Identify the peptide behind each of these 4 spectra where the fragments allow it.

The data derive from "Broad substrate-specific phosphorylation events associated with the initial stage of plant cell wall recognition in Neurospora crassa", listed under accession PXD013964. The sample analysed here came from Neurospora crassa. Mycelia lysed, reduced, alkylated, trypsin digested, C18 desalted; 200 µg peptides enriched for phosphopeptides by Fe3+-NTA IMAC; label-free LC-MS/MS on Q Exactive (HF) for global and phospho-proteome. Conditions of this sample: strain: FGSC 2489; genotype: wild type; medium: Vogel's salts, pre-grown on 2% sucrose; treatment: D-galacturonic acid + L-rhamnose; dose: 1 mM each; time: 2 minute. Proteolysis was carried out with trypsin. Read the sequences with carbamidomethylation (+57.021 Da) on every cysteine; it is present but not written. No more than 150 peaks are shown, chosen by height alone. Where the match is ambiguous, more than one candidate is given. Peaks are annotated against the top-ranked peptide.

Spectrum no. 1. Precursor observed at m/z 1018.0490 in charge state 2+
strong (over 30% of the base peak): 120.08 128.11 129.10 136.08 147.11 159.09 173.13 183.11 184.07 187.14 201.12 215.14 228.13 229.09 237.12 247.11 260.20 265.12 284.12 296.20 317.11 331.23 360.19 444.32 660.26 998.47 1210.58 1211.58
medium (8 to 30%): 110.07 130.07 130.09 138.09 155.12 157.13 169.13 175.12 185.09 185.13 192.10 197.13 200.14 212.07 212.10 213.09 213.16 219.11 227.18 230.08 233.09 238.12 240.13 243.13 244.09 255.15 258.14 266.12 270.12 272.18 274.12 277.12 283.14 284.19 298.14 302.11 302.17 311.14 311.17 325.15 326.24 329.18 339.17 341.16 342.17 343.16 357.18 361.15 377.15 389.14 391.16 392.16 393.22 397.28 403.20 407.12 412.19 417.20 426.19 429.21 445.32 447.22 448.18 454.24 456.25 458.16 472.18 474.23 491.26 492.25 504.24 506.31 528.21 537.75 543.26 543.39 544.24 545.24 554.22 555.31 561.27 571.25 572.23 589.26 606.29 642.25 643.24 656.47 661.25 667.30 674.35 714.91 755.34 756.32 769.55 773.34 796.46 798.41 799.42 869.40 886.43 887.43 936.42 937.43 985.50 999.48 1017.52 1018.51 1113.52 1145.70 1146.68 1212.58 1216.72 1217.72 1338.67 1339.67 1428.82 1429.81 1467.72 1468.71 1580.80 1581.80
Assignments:
y(1)+ +K 147.11
y(2)+ +L 260.20
y(3)+ +A 331.23
y(4)+ +L 444.32
y(5)+ +V 543.39
y(6)+ +L 656.47
y(7)+ +I 769.55
y(10)+ +FND 1145.70
y(11)+ +A 1216.72
y(13)+ +PD 1428.82
y(13)++ 714.91
b(2)+ +YT 265.12
b(4)+ +IN 492.25
b(5)+ +N 606.29
y(1)-H2O+ 129.10
y(1)-NH3+ 130.09
b(2)-H2O+ 247.11
b(3)-H2O+ 360.19
b(4)-H2O+ 474.23
b(5)-NH3+ 589.26
a(2)+ 237.12
PDA internal 284.12
TIN-H2O internal 311.17
ILV internal 326.24
TIN internal 329.18
NDI internal 343.16
FND internal 377.15
LVLA internal 397.28
DAFN internal 448.18
PDAFN internal 545.24
PDAFND internal 660.26
imm. F 120.08
imm. Y 136.08
a(2)+ isotope 238.12
b(2)+ isotope 266.12
y(4)+ isotope 445.32
y(11)+ isotope 1217.72
Hits:
#1 YTINNPDAFNDILVLALK with an M+1 precursor (confidence 99%)
Formula: C94H148N22O28
Calculated monoisotopic mass: 2033.0833 Da
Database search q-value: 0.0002
Protein match: Ribosome assembly protein Noc2 (NCU02066, Q7SEZ7)
Protein positions: 269-286

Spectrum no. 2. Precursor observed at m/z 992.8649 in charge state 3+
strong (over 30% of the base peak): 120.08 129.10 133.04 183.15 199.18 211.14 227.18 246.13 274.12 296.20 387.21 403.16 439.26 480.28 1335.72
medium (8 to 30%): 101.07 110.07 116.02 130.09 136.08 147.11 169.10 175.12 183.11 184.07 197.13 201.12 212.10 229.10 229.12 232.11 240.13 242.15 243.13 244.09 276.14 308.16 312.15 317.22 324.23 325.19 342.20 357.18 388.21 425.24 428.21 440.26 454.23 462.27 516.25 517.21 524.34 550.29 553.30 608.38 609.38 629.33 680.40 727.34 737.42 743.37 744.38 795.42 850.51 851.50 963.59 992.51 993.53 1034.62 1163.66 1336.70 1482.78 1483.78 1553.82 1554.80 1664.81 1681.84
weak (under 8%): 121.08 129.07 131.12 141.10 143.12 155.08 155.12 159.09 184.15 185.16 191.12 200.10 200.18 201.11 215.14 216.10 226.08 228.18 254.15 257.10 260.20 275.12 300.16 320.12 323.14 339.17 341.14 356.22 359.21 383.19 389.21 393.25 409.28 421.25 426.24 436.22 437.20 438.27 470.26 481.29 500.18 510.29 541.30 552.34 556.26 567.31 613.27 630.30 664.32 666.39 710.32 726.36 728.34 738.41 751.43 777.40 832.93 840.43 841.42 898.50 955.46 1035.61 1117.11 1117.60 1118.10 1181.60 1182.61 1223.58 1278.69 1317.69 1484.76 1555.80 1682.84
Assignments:
y(1)+ +K 147.11
y(2)+ +L 260.20
y(3)+ +G 317.22
y(4)+ +Y 480.28
y(5)+ +K 608.38
y(6)+ +E 737.42
y(7)+ +L 850.51
y(8)+ +L 963.59
y(9)+ +A 1034.62
y(10)+ +E 1163.66
y(11)+ +D 1278.69
y(12)+ +G 1335.72
y(13)+ +F 1482.78
y(14)+ +A 1553.82
y(14)++ 777.40
y(20)++ 1117.11
b(2)+ +LL 227.18
b(3)+ +C 387.21
b(5)+ +LE 629.33
b(6)+ +N 743.37
b(7)+ +P 840.43
b(10)+ +LLD 1181.60
y(1)-H2O+ 129.10
y(1)-NH3+ 130.09
y(4)-H2O+ 462.27
y(12)-H2O+ 1317.69
y(15)-NH3++ 832.93
b(6)-NH3+ 726.36
a(2)+ 199.18
a(3)+ 359.21
AFG internal 276.14
FGD internal 320.12
ENP-H2O internal 323.14
PLL internal 324.23
NPL internal 325.19
LEN-H2O internal 339.17
ENP internal 341.14
LLD internal 342.20
LLE internal 356.22
LEN internal 357.18
CLE internal 403.16
DIQA internal 428.21
NPLL internal 438.27
PLLD internal 439.26
LENP internal 454.23
LDIQ internal 470.26
LCLE internal 516.25
CLEN internal 517.21
PLLDIQ internal 680.40
imm. Q 101.07
imm. F 120.08
imm. C(cam) 133.04
imm. Y 136.08
imm. F isotope 121.08
a(2)+ isotope 200.18
b(2)+ isotope 228.18
b(3)+ isotope 388.21
PLLD internal isotope 440.26
y(4)+ isotope 481.29
y(5)+ isotope 609.38
b(6)+ isotope 744.38
y(9)+ isotope 1035.61
b(10)+ isotope 1182.61
y(13)+ isotope 1483.78
Hits:
#1 LLCLENPLLDIQAFGDEALLEKYGLK with an M+1 precursor (confidence 95%)
Formula: C136H219N31O41S
Calculated monoisotopic mass: 2974.5725 Da
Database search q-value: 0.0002
Protein match: adenosine kinase (NCU00414, Q7RYP8)
Protein positions: 115-140

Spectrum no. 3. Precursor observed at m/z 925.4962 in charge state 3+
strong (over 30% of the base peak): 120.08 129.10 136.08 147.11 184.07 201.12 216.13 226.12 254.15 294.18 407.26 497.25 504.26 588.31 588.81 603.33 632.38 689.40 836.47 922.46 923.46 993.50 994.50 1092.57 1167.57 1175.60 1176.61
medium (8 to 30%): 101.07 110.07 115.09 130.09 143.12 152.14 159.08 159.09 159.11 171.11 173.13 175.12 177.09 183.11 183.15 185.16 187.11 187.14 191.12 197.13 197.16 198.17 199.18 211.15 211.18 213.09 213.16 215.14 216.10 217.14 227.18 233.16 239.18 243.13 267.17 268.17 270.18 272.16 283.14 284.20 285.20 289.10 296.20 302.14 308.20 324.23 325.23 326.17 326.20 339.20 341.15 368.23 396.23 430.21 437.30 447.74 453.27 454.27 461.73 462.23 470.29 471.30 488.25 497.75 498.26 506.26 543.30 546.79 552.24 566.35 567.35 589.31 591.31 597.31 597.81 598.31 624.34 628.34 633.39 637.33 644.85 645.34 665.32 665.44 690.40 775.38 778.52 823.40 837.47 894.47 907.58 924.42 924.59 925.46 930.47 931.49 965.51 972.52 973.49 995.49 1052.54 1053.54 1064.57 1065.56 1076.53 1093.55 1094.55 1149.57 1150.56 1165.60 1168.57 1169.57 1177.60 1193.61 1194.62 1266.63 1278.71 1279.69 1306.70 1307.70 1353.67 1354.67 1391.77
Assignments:
y(1)+ +K 147.11
y(2)+ +F 294.18
y(3)+ +L 407.26
y(4)++ +Q 268.17
y(5)+ +P 632.38
y(6)+ +G 689.40
y(7)+ +F 836.47
y(8)+ +E 965.51
y(9)+ +S 1052.54
y(10)+ +D 1167.57
y(11)+ +V 1266.63
y(12)+ +S 1353.67
b(4)+ 506.26
b(7)+ +PYG 823.40
b(8)+ +V 922.46
b(8)++ 461.73
b(9)+ +A 993.50
b(9)++ 497.25
b(10)+ +V 1092.57
b(10)++ 546.79
b(11)+ +T 1193.61
b(11)++ 597.31
b(12)+ +L 1306.70
y(1)-H2O+ 129.10
y(1)-NH3+ 130.09
y(10)-H2O+ 1149.57
b(4)-H2O+ 488.25
b(11)-H2O+ 1175.60
b(11)-H2O++ 588.31
b(12)-H2O++ 644.85
b(12)-NH3++ 645.34
a(2)+ 191.12
a(8)+ 894.47
a(10)+ 1064.57
a(12)+ 1278.71
VA-CO internal 143.12
SV-CO internal 159.11
VA internal 171.11
VT-CO internal 173.13
VT-H2O internal 183.11
SV internal 187.11
TL-CO internal 187.14
TL-H2O internal 197.13
LI-CO internal 199.18
VT internal 201.12
TL internal 215.14
PQ internal 226.12
LI internal 227.18
AVT-H2O internal 254.15
VAV internal 270.18
AVT internal 272.16
GPQ internal 283.14
SVD internal 302.14
PQL internal 339.20
GPQL internal 396.23
FGPQ internal 430.21
imm. Q 101.07
imm. F 120.08
imm. Y 136.08
b(8)++ isotope 462.23
b(9)++ isotope 497.75
b(9)++ 2nd isotope 498.26
b(11)-H2O++ isotope 588.81
b(11)-H2O++ 2nd isotope 589.31
b(11)++ isotope 597.81
b(11)++ 2nd isotope 598.31
y(5)+ isotope 633.39
y(6)+ isotope 690.40
y(7)+ isotope 837.47
b(8)+ isotope 923.46
b(9)+ isotope 994.50
y(9)+ isotope 1053.54
y(10)+ isotope 1168.57
y(10)+ 2nd isotope 1169.57
b(11)-H2O+ isotope 1176.61
b(11)+ isotope 1194.62
b(12)+ isotope 1307.70
y(12)+ isotope 1354.67
Hits:
#1 AFMRPYGVAVTLISVDSEFGPQLFK with an M+2 precursor (confidence 99%)
Formula: C130H198N30O35S
Calculated monoisotopic mass: 2771.4357 Da
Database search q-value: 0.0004
Protein match: Proteasome subunit alpha type 6 (pca-1, Q7S051)
Protein positions: 127-151

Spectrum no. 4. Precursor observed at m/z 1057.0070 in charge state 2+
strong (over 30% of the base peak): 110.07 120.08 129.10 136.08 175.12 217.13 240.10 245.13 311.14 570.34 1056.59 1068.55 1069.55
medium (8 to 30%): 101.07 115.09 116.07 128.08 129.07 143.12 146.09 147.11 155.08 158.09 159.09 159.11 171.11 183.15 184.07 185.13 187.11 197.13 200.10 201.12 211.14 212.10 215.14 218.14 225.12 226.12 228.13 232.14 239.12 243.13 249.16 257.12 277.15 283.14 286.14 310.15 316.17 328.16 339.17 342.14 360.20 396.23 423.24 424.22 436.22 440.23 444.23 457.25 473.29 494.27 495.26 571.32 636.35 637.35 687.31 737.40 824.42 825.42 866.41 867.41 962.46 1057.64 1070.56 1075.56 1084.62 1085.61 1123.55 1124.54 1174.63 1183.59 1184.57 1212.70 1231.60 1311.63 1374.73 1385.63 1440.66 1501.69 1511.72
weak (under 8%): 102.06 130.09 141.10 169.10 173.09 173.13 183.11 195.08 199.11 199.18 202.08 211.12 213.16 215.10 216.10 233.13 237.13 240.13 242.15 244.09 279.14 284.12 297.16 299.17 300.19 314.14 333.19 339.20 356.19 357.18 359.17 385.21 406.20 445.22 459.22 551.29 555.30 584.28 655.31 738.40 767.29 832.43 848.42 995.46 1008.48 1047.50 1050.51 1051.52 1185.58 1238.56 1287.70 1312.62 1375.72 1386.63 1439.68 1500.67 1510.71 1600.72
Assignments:
y(1)+ +R 175.12
y(2)+ +G 232.14
y(3)+ +Q 360.20
y(4)+ +I 473.29
y(5)+ +Y 636.35
y(6)+ +T 737.40
y(7)+ +S 824.42
y(9)+ +PF 1068.55
y(10)+ +D 1183.59
y(11)+ +Q 1311.63
y(12)+ +Q(deam) 1440.66
y(13)+ +A 1511.72
b(2)+ +EL 243.13
b(3)+ +N 357.18
y(1)-NH3+ 158.09
y(9)-NH3+ 1051.52
b(2)-H2O+ 225.12
b(3)-H2O+ 339.17
b(4)-H2O+ 436.22
b(5)-NH3+ 584.28
b(6)-NH3+ 655.31
a(1)+ 102.06
a(2)+ 215.14
prec-H2O++ 1047.50
IQG internal 299.17
PFA internal 316.17
NPF internal 359.17
imm. Q 101.07
imm. F 120.08
imm. Y 136.08
y(6)+ isotope 738.40
y(7)+ isotope 825.42
y(9)+ isotope 1069.55
y(9)+ 2nd isotope 1070.56
Hits:
#1 ELNPFAQ(deam)QDPFSTYIQGR with an M+1 precursor (confidence 80%)